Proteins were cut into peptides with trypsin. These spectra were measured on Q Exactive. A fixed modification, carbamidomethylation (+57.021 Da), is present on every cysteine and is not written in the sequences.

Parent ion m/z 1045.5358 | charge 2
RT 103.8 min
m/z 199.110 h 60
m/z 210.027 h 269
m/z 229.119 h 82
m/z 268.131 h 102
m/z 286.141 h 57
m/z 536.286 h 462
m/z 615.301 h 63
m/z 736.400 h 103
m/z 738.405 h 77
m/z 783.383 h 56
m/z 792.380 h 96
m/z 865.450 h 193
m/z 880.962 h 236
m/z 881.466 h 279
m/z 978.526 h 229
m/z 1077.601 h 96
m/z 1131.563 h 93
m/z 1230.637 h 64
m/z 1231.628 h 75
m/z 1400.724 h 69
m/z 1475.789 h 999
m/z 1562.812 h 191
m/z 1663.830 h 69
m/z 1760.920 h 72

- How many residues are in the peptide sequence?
  19 amino acid residues.

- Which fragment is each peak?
  y_13 at 1475.789 | y_4 at 536.286 | y_16^2+i at 881.466 | y_16^2 at 880.962 | y_8 at 978.526 | y_7 at 865.450 | y_14 at 1562.812 | y_6 at 736.400 | int PTS-18 at 268.131 | y_9 at 1077.601 | b_2 at 229.119 | y_13^2 at 738.405 | y_16 at 1760.920 | b_6 at 615.301 | int TP at 199.110 | int PTS at 286.141

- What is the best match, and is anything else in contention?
  VETPTSPETAVLETVPYTR (0.99)

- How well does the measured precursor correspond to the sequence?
  Calculated m/z 1045.5362 implies an error of -0.4 ppm.